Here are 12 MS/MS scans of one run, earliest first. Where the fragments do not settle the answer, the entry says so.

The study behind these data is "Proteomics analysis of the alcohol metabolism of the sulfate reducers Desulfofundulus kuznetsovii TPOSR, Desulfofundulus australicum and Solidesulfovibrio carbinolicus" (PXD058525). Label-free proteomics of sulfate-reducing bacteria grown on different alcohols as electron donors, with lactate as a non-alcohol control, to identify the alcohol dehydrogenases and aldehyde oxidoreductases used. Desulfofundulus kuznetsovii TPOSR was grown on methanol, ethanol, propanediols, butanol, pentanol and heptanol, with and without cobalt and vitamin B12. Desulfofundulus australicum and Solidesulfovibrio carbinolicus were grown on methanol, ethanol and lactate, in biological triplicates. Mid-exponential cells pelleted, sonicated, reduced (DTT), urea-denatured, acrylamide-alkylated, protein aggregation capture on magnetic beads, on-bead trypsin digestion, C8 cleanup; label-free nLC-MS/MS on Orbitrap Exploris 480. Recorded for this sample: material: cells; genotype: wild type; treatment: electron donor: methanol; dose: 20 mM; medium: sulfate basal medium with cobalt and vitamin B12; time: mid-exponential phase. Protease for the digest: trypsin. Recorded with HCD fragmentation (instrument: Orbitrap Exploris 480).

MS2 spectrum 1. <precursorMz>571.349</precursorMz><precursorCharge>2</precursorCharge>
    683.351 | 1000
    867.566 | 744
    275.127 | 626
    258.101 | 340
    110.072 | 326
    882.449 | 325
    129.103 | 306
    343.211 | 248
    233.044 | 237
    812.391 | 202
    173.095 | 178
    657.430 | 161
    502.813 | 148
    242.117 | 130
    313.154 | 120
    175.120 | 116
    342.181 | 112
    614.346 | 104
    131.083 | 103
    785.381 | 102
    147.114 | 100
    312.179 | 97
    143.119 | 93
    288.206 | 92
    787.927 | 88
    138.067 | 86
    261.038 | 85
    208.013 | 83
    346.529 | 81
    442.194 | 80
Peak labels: 147.114 -> y1 +K | 657.430 -> y6 | 867.566 -> y8 +PL | 502.813 -> y9²⁺ +H | 275.127 -> b2 +HH | 129.103 -> y1-H2O | 110.072 -> imm. H
Top candidate: HHPLPALTKK
Conf.: 0.90
Not ruled out: n/a
Chemical formula: C53H88N16O12
Precursor neutral mass: 1140.683 Da

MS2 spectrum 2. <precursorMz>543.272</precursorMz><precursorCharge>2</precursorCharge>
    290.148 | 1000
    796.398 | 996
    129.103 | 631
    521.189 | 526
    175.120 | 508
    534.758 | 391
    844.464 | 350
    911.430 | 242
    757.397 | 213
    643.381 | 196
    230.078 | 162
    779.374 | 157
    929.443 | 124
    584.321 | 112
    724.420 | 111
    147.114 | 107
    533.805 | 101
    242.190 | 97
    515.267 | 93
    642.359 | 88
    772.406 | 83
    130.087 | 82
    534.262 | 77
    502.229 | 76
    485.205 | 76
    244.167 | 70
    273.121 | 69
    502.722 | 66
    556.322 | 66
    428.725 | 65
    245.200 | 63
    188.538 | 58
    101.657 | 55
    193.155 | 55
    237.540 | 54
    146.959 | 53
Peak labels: 175.120 -> y1 +R | 290.148 -> y2 +D | 502.229 -> y4 +PD | 929.443 -> y8 | 584.321 -> b5 | 796.398 -> b7 +PD | 911.430 -> b8 +D | 273.121 -> y2-NH3 | 485.205 -> y4-NH3 | 779.374 -> b7-NH3 | 556.322 -> a5 | 534.262 -> prec-H2O²⁺ | 534.758 -> prec-NH3²⁺
Top candidate: REQGLPDDR
Conf.: 0.75
Not ruled out: something unlisted 0.25
Precursor neutral mass: 1084.529 Da

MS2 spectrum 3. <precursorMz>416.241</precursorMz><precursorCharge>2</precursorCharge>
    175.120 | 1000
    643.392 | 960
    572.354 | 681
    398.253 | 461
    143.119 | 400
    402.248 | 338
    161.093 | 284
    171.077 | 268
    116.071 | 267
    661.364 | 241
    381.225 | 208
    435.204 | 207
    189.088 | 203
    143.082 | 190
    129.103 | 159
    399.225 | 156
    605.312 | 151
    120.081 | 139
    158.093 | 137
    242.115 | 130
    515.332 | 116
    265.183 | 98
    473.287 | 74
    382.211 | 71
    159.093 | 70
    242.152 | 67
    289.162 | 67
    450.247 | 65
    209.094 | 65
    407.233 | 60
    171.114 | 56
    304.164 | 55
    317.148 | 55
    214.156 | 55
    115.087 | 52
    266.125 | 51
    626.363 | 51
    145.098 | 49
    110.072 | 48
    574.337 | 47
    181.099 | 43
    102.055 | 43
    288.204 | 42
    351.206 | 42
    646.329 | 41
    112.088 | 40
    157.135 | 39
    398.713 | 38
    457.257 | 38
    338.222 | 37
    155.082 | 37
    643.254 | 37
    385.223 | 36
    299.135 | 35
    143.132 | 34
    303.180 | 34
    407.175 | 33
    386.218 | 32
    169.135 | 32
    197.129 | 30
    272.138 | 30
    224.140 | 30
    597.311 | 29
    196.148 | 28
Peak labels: 175.120 -> y1 +R | 289.162 -> y2 +N | 402.248 -> y3 +L | 515.332 -> y4 +I | 572.354 -> y5 +G | 643.392 -> y6 +A | 189.088 -> b2 +ST | 317.148 -> b4 +AG | 158.093 -> y1-NH3 | 272.138 -> y2-NH3 | 385.223 -> y3-NH3 | 626.363 -> y6-NH3 | 171.077 -> b2-H2O | 242.115 -> b3-H2O | 299.135 -> b4-H2O | 161.093 -> a2 | 407.233 -> prec-H2O²⁺ | 143.119 -> int GI-CO | 171.114 -> int GI | 242.152 -> int AGI | 112.088 -> imm. R-NH3
Top candidate: STAGILNR
Conf.: 0.98
Not ruled out: n/a
Chemical formula: C34H62N12O12
Precursor neutral mass: 830.467 Da

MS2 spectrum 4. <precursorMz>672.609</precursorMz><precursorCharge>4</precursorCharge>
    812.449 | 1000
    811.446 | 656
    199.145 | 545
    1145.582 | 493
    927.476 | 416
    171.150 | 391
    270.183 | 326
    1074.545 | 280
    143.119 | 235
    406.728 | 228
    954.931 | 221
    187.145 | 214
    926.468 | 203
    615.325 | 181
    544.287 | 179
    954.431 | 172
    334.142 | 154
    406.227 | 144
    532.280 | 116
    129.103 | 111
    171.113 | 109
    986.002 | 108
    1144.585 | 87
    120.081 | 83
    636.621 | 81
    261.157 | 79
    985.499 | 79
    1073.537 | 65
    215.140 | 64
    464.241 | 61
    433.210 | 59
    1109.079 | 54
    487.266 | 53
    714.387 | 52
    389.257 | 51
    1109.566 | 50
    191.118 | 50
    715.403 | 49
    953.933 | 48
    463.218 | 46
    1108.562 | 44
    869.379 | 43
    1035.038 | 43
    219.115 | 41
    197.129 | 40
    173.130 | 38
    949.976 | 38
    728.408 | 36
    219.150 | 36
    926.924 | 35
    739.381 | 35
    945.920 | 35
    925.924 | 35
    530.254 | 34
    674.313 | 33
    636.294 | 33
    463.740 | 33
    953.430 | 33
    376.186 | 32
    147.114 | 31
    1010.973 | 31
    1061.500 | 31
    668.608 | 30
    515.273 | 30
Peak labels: no assignments
Top candidate: unassigned
Precursor neutral mass: 2686.407 Da
Part of the spectrum fits: VVAFDPVAGPNTR, 2+, precursor 671.86. Ions: 199.145 -> b2 | 270.183 -> b3 | 532.280 -> b5 | 544.287 -> y5 | 615.325 -> y6 | 714.387 -> y7 | 811.446 -> y8 | 926.468 -> y9 | 1073.537 -> y10

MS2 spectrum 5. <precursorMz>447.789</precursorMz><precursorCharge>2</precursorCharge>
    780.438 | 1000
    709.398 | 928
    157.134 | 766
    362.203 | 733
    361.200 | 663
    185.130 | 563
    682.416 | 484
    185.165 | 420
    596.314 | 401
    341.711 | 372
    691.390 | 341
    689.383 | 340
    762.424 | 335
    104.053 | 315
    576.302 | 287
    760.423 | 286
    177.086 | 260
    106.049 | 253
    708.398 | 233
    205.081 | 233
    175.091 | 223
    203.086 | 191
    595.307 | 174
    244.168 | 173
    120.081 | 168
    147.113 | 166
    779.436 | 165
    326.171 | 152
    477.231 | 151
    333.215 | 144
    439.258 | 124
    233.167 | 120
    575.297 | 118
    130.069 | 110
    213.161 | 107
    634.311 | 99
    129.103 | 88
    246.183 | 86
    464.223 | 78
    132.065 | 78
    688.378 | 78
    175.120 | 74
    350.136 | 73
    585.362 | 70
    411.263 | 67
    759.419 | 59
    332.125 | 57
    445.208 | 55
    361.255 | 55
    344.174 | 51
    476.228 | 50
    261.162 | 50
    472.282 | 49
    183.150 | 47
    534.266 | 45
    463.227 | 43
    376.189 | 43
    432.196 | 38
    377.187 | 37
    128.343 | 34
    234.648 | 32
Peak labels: 147.113 -> y1 +K | 244.168 -> y2 +P | 472.282 -> y4 +DL | 585.362 -> y5 +L | 682.416 -> y6 +P | 341.711 -> y6²⁺ | 213.161 -> b2 +VL | 129.103 -> y1-H2O | 185.165 -> a2
Top candidate: VLPLDLPK
Conf.: 0.80
Not ruled out: something unlisted 0.20
Precursor neutral mass: 893.563 Da

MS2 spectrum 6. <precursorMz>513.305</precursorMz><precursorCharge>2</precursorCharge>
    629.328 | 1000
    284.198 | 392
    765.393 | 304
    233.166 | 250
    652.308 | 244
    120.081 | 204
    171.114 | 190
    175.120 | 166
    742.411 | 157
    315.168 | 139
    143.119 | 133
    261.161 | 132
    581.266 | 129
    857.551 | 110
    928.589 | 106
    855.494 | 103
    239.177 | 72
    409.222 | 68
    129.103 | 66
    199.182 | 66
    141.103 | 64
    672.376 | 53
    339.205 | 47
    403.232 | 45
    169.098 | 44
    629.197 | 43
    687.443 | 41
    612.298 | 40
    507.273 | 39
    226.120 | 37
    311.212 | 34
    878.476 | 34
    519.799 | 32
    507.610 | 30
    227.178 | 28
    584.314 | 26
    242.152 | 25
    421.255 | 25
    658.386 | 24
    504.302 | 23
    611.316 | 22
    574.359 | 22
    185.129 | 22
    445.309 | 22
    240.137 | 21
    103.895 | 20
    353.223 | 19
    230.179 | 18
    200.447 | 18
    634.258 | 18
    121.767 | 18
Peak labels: 175.120 -> y1 +R | 403.232 -> y3 +LD | 629.328 -> y5 +PE | 315.168 -> y5²⁺ | 742.411 -> y6 +I | 855.494 -> y7 +L | 171.114 -> b2 +GI | 284.198 -> b3 +L | 611.316 -> y5-H2O | 612.298 -> y5-NH3 | 143.119 -> a2 | 504.302 -> prec-H2O²⁺ | 199.182 -> int IL-CO | 227.178 -> int IL
Top candidate: GILIPELDR
Conf.: 0.80
Not ruled out: something unlisted 0.20
Precursor neutral mass: 1024.595 Da
Probable co-eluting peptide: FLLAGDFSR, 2+, precursor 513.28. Ions: 261.161 -> b2 | 409.222 -> y3 | 652.308 -> y6 | 765.393 -> y7 | 878.476 -> y8

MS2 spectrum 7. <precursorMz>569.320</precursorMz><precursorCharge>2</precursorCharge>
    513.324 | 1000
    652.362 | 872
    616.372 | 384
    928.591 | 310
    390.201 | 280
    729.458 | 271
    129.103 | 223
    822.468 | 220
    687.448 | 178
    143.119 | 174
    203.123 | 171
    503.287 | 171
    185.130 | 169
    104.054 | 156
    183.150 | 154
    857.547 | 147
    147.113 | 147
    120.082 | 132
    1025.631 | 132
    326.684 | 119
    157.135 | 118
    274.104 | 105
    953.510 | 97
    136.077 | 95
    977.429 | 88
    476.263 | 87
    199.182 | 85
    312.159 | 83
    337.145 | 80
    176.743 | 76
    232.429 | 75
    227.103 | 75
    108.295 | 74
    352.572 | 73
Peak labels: 652.362 -> y5 | 326.684 -> y5²⁺ | 822.468 -> y7 +GL | 953.510 -> y8 +M | 185.130 -> b2 +AL | 157.135 -> a2 | 104.054 -> imm. M
Top candidate: ALMGLPPRPW
Conf.: 0.65
Not ruled out: something unlisted 0.35
Precursor neutral mass: 1136.625 Da

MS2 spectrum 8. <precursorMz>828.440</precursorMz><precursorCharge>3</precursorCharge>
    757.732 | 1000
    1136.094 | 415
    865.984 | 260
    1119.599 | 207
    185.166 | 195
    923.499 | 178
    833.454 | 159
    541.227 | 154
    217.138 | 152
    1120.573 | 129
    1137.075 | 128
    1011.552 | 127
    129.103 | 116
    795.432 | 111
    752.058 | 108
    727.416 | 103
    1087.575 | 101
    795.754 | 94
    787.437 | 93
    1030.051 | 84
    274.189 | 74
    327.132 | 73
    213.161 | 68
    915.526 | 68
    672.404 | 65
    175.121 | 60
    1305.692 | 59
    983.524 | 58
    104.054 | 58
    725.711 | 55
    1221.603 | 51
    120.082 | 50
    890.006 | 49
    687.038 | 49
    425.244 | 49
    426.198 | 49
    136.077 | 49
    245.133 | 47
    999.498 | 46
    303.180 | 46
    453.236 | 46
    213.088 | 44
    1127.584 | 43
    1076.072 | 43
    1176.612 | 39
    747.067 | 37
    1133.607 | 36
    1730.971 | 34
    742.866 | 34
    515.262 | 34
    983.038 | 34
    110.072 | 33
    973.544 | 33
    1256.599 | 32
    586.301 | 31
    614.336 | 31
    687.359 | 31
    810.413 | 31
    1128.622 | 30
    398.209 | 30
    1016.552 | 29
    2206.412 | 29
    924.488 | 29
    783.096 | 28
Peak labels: no assignments
Top candidate: unidentified
Precursor neutral mass: 2482.298 Da

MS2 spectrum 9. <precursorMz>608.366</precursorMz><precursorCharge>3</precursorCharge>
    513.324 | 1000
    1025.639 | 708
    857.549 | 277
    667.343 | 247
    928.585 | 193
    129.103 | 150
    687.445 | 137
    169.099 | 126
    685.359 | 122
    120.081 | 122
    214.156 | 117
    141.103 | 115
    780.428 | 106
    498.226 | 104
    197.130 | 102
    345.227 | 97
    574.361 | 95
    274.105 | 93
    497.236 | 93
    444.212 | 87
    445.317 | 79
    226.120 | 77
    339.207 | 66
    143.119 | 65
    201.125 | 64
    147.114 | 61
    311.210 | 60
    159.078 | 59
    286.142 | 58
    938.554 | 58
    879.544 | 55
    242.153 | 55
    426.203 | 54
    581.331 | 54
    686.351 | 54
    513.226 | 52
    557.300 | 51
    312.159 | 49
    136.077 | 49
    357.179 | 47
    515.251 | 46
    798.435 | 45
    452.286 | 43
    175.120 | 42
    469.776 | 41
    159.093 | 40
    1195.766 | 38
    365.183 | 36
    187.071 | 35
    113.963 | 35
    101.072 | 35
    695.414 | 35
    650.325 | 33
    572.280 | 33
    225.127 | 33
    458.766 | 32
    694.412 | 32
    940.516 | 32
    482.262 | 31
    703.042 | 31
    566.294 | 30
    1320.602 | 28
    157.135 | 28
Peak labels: no assignments
Top candidate: unknown
Precursor neutral mass: 1822.076 Da

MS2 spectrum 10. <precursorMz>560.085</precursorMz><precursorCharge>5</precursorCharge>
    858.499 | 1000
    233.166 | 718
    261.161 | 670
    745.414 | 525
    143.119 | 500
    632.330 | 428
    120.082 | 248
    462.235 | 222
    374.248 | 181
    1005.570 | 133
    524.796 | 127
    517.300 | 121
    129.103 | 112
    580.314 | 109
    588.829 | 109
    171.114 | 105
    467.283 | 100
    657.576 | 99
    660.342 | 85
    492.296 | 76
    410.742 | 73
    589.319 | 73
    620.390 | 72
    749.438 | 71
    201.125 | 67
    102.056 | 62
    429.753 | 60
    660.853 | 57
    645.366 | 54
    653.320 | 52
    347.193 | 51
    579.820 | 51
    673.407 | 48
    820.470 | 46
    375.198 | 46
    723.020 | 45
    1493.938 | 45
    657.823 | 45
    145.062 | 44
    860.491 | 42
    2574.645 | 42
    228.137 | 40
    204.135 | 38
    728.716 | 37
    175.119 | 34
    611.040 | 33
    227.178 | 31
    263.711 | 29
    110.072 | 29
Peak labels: no assignments
Top candidate: unassigned
Precursor neutral mass: 2795.389 Da

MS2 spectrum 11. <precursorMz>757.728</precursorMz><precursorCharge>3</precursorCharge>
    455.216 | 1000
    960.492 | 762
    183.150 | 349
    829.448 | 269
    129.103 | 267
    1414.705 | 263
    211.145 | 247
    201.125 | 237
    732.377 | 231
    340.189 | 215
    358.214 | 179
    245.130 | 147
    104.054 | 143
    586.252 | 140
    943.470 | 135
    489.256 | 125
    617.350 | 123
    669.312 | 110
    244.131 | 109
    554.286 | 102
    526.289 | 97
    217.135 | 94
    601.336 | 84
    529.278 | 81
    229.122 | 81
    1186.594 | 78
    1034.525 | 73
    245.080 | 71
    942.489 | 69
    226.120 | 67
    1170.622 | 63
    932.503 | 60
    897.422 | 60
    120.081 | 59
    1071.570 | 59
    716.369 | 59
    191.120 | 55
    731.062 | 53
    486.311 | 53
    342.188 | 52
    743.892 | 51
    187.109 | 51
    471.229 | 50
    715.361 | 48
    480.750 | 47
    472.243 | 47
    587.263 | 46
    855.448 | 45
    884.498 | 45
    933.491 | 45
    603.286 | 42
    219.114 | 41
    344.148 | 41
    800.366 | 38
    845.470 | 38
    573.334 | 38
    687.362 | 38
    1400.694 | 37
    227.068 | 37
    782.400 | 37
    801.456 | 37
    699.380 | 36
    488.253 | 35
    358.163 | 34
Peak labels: no assignments
Top candidate: none found
Precursor neutral mass: 2270.162 Da

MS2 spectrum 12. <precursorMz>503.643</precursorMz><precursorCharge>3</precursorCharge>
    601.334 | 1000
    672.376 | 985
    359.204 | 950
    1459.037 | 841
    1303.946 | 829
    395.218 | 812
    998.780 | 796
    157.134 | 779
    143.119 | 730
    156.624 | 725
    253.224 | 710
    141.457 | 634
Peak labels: 359.204 -> y3 +SPR | 601.334 -> y5 +EL | 672.376 -> y6 +A | 157.134 -> a2
Top candidate: ALILEALLAELSPR
Conf.: 0.60
Not ruled out: something unlisted 0.40
Precursor neutral mass: 1507.907 Da